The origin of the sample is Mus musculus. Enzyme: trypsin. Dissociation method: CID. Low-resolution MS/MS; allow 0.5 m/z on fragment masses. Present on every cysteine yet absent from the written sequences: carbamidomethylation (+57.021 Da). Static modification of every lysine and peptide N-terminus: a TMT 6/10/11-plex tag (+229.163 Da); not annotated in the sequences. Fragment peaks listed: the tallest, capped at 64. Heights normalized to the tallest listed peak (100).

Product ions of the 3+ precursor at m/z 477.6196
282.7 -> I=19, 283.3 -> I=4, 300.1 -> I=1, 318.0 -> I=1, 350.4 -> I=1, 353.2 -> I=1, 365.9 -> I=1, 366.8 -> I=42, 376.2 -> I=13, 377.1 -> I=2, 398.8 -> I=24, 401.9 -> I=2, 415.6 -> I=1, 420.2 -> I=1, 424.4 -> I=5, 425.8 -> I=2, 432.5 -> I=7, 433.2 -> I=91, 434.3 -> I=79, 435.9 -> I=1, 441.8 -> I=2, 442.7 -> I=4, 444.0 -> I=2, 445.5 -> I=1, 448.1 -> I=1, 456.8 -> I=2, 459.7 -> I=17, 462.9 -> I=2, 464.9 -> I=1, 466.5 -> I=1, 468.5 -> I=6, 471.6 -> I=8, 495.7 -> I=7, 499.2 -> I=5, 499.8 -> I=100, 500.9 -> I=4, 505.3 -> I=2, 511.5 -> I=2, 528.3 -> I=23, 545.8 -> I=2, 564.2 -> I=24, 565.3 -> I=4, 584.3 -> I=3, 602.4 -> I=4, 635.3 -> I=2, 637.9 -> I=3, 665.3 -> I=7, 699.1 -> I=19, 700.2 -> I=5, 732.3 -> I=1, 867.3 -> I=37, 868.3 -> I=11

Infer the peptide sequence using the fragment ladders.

For the precursor at m/z 477.6196 in charge state 3+, the neutral mass is 1429.837 Da.

For the y series, read from the C-terminus and start from water plus a proton (19.018):
y1 376.2: +357.2 = K(+229.16)
y2 433.2: +57.0 = G
y3 564.2: +131.0 = M
y4 635.3: +71.1 = A
From the last y ion to the intact peptide (MH+): 795.5 = a gap, left open

b series read N-terminus first; origin at a proton (1.007):
b? 584.3: +583.3 = a gap, left open
b? 699.1: +114.8 = D
b? 867.3: +168.2 = perhaps A + P (order unknown)
Going from the last b ion to the whole peptide (MH+ minus water): 545.5 = a gap, left open

b 699.1 plus y 635.3 differs from the neutral mass plus two protons by 97.5 = P

These steps get as far as <583.3>DPAMGK, leaving the gaps open.

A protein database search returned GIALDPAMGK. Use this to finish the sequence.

[TMT6plex]-GIAL weighs 583.390, for the gap of 583.3.
Its calculated mass is 1429.837 Da, and the precursor gives 1429.837.

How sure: 99%
Fragment assignments: 282.7 = y3++; 366.8 = y5++; 376.2 = y1; 377.1 = y1 isotope; 398.8 = b6++; 424.4 = y6++; 433.2 = y2; 499.8 = b8++; 528.3 = b9++; 564.2 = y3; 565.3 = y3 isotope; 584.3 = b4; 635.3 = y4; 699.1 = b5; 700.2 = b5 isotope; 867.3 = b7; 868.3 = b7 isotope